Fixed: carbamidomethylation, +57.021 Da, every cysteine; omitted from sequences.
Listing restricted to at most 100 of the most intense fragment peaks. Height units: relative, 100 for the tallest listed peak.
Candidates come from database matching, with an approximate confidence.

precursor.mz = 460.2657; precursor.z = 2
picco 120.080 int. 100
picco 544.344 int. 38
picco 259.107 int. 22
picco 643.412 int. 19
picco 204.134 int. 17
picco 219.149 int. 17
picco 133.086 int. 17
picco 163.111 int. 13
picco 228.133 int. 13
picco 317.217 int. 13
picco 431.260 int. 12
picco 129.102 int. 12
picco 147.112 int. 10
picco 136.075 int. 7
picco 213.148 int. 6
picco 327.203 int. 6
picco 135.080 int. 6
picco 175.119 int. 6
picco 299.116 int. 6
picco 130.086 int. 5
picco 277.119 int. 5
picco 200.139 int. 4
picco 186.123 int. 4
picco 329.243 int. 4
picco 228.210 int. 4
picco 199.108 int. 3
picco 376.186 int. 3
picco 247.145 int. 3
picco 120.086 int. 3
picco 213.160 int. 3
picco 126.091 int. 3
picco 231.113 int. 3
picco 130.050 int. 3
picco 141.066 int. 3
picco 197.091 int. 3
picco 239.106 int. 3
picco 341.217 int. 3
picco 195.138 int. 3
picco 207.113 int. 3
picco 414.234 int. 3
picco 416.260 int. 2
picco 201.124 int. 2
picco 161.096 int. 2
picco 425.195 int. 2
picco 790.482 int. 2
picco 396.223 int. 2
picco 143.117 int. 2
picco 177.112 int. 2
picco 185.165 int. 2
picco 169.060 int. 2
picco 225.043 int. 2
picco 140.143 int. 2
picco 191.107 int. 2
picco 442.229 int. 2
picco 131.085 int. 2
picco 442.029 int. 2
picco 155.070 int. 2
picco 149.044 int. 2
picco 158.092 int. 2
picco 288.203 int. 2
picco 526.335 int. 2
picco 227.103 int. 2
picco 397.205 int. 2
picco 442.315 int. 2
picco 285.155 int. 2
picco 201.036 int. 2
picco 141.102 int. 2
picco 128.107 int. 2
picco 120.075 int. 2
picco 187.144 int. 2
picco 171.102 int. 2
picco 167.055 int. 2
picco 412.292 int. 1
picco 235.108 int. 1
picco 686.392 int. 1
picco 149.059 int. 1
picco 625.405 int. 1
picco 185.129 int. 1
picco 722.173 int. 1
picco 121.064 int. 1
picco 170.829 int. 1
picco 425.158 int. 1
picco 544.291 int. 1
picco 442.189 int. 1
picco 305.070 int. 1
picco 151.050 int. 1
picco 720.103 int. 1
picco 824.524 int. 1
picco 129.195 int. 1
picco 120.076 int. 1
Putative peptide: (ac)-SFVLNLGK
Reliability: good, 90%
Next best: nothing close
PTMs: acetylation on the N-terminus; Formula: C43H70N10O12; Calculated monoisotopic mass: 918.5175 Da; Error: -0.7 ppm; Explained intensity: 65%; Protein match: Galectin-1 (LGALS1, P09382); Organism: Homo sapiens
Annotated peaks:
- 120.080: imm F
- 129.102: y1-H2O
- 130.050: b1
- 130.086: y1-NH3
- 147.112: y1
- 185.165: int(VL-CO)
- 186.123: y2-H2O
- 200.139: int(LN-CO)
- 204.134: y2
- 213.160: int(VL)
- 219.149: int(FV-CO)
- 228.133: int(LN)
- 247.145: int(FV)
- 259.107: b2-H2O
- 277.119: b2
- 285.155: int(NLG)
- 317.217: y3
- 327.203: int(VLN)
- 341.217: int(LNL)
- 376.186: b3
- 414.234: y4-NH3
- 431.260: y4
- 544.344: y5
- 643.412: y6
- 790.482: y7

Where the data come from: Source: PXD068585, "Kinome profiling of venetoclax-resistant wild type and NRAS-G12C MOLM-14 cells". The biological material was derived from Homo sapiens. The sample: strain: MOLM-14; material: cells; genotype: NRAS G12C; extract: multiplexed kinase inhibitor bead enrichment. Proteolysis was carried out with trypsin. How were the spectra acquired? On Q Exactive HF, using HCD.